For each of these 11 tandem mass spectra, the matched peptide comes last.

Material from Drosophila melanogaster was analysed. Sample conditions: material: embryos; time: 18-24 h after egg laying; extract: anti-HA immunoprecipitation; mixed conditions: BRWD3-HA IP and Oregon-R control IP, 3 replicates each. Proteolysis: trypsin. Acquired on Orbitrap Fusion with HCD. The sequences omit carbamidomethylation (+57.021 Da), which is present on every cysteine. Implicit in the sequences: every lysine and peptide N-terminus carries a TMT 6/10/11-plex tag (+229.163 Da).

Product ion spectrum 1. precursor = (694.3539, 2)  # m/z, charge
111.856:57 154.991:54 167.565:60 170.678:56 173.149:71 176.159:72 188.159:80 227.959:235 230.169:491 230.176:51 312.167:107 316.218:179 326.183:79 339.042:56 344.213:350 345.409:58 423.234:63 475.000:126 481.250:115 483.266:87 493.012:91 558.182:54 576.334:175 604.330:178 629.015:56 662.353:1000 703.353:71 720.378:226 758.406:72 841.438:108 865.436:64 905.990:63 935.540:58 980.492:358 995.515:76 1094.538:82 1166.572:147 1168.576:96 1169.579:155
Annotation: 483.266 (y5) | 344.213 (b1) | 604.330 (b3) | 758.406 (b5) | 312.167 (y3-NH3) | 720.378 (y8-CH4SO) | 980.492 (y10-CH4SO) | 841.438 (b6-CH4SO) | 995.515 (b8-CH4SO) | 316.218 (a1) | 576.334 (a3) | 662.353 (parent-CH4SO 2+) | 230.169 (tag ion)
Top hit: NPYPGM[Oxidation]PGPGR 90%
Theoretical neutral mass: 1386.6917 Da | Intensity explained: 61% | Backbone bonds with an ion: 4 of 10 | Residues the ladder does not order: P2-Y3, P4-G5, P7-R11

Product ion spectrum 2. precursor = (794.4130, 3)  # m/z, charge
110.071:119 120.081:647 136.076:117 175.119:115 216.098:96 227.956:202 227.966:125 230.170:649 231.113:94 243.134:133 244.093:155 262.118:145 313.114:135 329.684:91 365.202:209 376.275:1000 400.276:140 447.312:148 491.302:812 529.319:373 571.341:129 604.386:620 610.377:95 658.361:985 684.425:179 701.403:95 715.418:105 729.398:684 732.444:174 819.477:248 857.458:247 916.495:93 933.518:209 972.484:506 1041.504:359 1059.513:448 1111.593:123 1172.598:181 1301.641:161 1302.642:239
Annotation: 376.275 (y1) | 491.302 (y2) | 604.386 (y3) | 732.444 (y4) | 819.477 (y5) | 933.518 (y6) | 400.276 (b2) | 529.319 (b3) | 658.361 (b4) | 729.398 (b5) | 857.458 (b6) | 972.484 (b7) | 1059.513 (b8) | 1172.598 (b9) | 1301.641 (b10) | 715.418 (y4-NH3) | 916.495 (y6-NH3) | 1041.504 (b8-H2O) | 701.403 (a5) | 216.098 (SQ internal) | 243.134 (LE internal) | 244.093 (QD internal) | 262.118 (FN internal) | 120.081 (imm(F)) | 230.170 (tag ion) | 1302.642 (b10 M+1)
Top hit: GLEEAQDSLEFNSQLDK 99%
Theoretical neutral mass: 2380.2164 Da | Intensity explained: 83% | Backbone bonds with an ion: 15 of 16 | Residues the ladder does not order: G1-L2

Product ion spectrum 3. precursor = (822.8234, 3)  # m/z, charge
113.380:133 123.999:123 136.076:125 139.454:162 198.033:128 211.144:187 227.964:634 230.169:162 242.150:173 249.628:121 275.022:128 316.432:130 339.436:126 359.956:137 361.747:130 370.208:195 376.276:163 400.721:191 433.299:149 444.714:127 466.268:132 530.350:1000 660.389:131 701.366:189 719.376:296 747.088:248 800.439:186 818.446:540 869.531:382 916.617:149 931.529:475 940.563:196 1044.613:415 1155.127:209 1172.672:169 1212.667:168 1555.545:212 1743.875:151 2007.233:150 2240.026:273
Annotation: 376.276 (y1) | 433.299 (y2) | 530.350 (y3) | 869.531 (y6) | 940.563 (y7) | 719.376 (b5) | 818.446 (b6) | 931.529 (b7) | 1044.613 (b8) | 1172.672 (b9) | 701.366 (b5-H2O) | 800.439 (b6-H2O) | 211.144 (PL internal) | 242.150 (LQ internal) | 370.208 (LQQ internal) | 230.169 (tag ion)
Top hit: SDLSSVILQQLIAPLEPGK 99%
Theoretical neutral mass: 2465.4511 Da | Intensity explained: 54% | Backbone bonds with an ion: 10 of 18 | Residues the ladder does not order: S1-S5, Q10-I12, P14-E16

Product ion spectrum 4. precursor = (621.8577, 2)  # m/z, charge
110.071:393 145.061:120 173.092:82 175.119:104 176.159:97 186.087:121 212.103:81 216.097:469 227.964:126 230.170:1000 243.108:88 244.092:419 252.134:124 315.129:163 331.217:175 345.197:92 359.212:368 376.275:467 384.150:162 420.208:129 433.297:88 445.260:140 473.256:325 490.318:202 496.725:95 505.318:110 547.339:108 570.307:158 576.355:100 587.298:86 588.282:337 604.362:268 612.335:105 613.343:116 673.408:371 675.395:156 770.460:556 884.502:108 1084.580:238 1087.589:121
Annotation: 376.275 (y1) | 505.318 (y2) | 576.355 (y3) | 673.408 (y4) | 770.460 (y5) | 884.502 (y6) | 359.212 (b1) | 473.256 (b2) | 570.307 (b3) | 331.217 (a1) | 445.260 (a2) | 613.343 (parent-NH3 2+) | 230.170 (tag ion)
Top hit: ENPPAEK 99%
Theoretical neutral mass: 1241.7021 Da | Intensity explained: 47% | Backbone bonds with an ion: 6 of 6 | Residues the ladder does not order: none

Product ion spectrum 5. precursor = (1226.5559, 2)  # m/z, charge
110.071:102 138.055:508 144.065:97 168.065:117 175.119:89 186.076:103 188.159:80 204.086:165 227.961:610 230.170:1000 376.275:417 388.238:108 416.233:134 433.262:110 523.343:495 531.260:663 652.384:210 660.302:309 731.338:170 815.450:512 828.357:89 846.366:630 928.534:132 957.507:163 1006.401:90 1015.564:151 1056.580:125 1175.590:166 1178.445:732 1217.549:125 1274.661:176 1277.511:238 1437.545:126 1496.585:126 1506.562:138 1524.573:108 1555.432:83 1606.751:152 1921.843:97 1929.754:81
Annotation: 376.275 (y1) | 523.343 (y2) | 652.384 (y3) | 815.450 (y4) | 928.534 (y5) | 1015.564 (y6) | 1175.590 (y7) | 1274.661 (y8) | 1606.751 (y11) | 1921.843 (y14) | 416.233 (b2) | 531.260 (b3) | 660.302 (b4) | 731.338 (b5) | 846.366 (b6) | 1006.401 (b7) | 1178.445 (b9) | 1277.511 (b10) | 1437.545 (b11) | 1524.573 (b12) | 1929.754 (b15) | 828.357 (b6-H2O) | 1506.562 (b12-H2O) | 388.238 (a2) | 1496.585 (a12) | 1217.549 (parent-H2O 2+) | 230.170 (tag ion)
Top hit: GEDEADCGDVCSIYEFK 99%
Theoretical neutral mass: 2451.0976 Da | Intensity explained: 76% | Backbone bonds with an ion: 14 of 16 | Residues the ladder does not order: G1-E2, G8-D9

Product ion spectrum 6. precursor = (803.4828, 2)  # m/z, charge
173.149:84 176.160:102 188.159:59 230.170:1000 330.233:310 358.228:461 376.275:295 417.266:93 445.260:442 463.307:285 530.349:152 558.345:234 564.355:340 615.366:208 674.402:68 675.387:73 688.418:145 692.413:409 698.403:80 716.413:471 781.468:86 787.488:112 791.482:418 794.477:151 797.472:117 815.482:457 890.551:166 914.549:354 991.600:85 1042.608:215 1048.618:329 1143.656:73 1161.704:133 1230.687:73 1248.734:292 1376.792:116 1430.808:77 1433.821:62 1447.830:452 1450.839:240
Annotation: 376.275 (y1) | 463.307 (y2) | 564.355 (y3) | 692.413 (y4) | 791.482 (y5) | 890.551 (y6) | 991.600 (y7) | 1048.618 (y8) | 1161.704 (y9) | 1248.734 (y10) | 358.228 (b1) | 445.260 (b2) | 558.345 (b3) | 615.366 (b4) | 716.413 (b5) | 815.482 (b6) | 914.549 (b7) | 1042.608 (b8) | 1143.656 (b9) | 1230.687 (b10) | 674.402 (y4-H2O) | 675.387 (y4-NH3) | 698.403 (b5-H2O) | 797.472 (b6-H2O) | 330.233 (a1) | 417.266 (a2) | 530.349 (a3) | 688.418 (a5) | 787.488 (a6) | 794.477 (parent-H2O 2+) | 230.170 (tag ion)
Top hit: QSLGTVVQTSK 99%
Theoretical neutral mass: 1604.9503 Da | Intensity explained: 86% | Backbone bonds with an ion: 10 of 10 | Residues the ladder does not order: none

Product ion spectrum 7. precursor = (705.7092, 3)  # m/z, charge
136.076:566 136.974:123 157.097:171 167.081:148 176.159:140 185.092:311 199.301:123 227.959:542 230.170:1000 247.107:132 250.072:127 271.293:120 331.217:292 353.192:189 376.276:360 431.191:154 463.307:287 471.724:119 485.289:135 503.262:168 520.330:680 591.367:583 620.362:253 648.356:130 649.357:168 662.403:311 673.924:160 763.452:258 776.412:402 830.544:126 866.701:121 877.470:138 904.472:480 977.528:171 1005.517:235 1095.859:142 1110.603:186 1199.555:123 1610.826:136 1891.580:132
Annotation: 376.276 (y1) | 463.307 (y2) | 520.330 (y3) | 591.367 (y4) | 662.403 (y5) | 763.452 (y6) | 1110.603 (y9) | 331.217 (b1) | 485.289 (b3) | 648.356 (b4) | 776.412 (b6) | 904.472 (b7) | 1005.517 (b8) | 620.362 (a4) | 977.528 (a8) | 157.097 (PS-CO internal) | 167.081 (PS-H2O internal) | 185.092 (PS internal) | 136.076 (imm(Y)) | 230.170 (tag ion)
Top hit: TPGYGAQTPSYTAAGSK 99%
Theoretical neutral mass: 2114.1050 Da | Intensity explained: 69% | Backbone bonds with an ion: 12 of 16 | Residues the ladder does not order: P2-G3, G5-A6, P9-Y11

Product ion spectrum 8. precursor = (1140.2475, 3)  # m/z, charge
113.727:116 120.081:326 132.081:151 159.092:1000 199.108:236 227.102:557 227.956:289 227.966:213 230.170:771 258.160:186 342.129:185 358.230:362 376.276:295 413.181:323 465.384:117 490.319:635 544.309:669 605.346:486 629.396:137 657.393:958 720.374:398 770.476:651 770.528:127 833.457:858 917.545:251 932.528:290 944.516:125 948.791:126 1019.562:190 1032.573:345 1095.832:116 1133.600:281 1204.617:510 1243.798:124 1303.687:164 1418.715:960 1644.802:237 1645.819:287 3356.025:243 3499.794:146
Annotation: 376.276 (y1) | 490.319 (y2) | 605.346 (y3) | 720.374 (y4) | 833.457 (y5) | 932.528 (y6) | 1019.562 (y7) | 1133.600 (y8) | 358.230 (b1) | 544.309 (b2) | 657.393 (b3) | 770.476 (b4) | 917.545 (b5) | 1032.573 (b6) | 1204.617 (b8) | 1303.687 (b9) | 1418.715 (b10) | 1644.802 (b12) | 629.396 (a3) | 199.108 (PE-CO internal) | 227.102 (PE internal) | 342.129 (DPE internal) | 413.181 (PEW internal) | 120.081 (imm(F)) | 159.092 (imm(W)) | 230.170 (tag ion) | 1645.819 (b12 M+1)
Top hit: QWIIFDGDVDPEWVENLNSVLDDNK 99%
Theoretical neutral mass: 3417.7134 Da | Intensity explained: 86% | Backbone bonds with an ion: 18 of 24 | Residues the ladder does not order: G7-D8, P11-E12, W13-L17

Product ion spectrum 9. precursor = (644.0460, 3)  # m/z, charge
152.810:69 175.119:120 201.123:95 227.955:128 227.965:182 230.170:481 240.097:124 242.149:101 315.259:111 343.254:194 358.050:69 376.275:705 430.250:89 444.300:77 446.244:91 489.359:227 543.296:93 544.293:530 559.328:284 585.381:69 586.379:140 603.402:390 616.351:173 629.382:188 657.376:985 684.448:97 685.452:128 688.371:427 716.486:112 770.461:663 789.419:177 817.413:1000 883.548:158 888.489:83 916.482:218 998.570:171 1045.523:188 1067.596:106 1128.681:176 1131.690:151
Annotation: 376.275 (y1) | 489.359 (y2) | 603.402 (y3) | 716.486 (y4) | 430.250 (b2) | 544.293 (b3) | 657.376 (b4) | 770.461 (b5) | 883.548 (b6) | 998.570 (b7) | 586.379 (y3-NH3) | 1067.596 (b8-H2O) | 629.382 (a4) | 230.170 (tag ion)
Top hit: AENLLLDSELNIK 99%
Theoretical neutral mass: 1929.1188 Da | Intensity explained: 52% | Backbone bonds with an ion: 10 of 12 | Residues the ladder does not order: A1-E2, S8-E9

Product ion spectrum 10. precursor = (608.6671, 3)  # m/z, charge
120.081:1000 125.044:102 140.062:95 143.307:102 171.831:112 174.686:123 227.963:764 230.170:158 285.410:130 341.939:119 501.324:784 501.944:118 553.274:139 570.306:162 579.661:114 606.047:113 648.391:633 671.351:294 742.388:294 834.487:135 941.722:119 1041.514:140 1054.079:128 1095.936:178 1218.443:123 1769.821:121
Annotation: 570.306 (y4) | 671.351 (y5) | 742.388 (y6) | 501.324 (b3) | 648.391 (b4) | 834.487 (b6) | 553.274 (y4-NH3) | 120.081 (imm(F)) | 230.170 (tag ion)
Top hit: TVAFVSTFATFFTR 90%
Theoretical neutral mass: 1822.9821 Da | Intensity explained: 57% | Backbone bonds with an ion: 6 of 13 | Residues the ladder does not order: T1-A3, V5-S6, T7-F8, F11-R14

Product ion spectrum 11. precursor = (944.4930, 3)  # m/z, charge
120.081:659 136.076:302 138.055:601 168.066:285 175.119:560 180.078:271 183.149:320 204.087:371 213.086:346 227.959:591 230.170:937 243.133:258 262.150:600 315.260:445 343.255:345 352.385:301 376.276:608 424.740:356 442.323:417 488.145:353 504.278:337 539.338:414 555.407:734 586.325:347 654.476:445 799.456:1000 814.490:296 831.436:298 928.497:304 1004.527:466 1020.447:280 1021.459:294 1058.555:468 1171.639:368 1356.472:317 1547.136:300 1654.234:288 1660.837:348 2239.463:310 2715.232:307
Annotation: 376.276 (y1) | 539.338 (y2) | 799.456 (y4) | 928.497 (y5) | 343.255 (b1) | 442.323 (b2) | 555.407 (b3) | 654.476 (b4) | 315.260 (a1) | 488.145 (PDCD internal) | 120.081 (imm(F)) | 136.076 (imm(Y)) | 230.170 (tag ion)
Top hit: IVIVSQSFEPDCDLAEPYYK 90%
Theoretical neutral mass: 2830.4505 Da | Intensity explained: 41% | Backbone bonds with an ion: 8 of 19 | Residues the ladder does not order: S5-A15, P17-Y18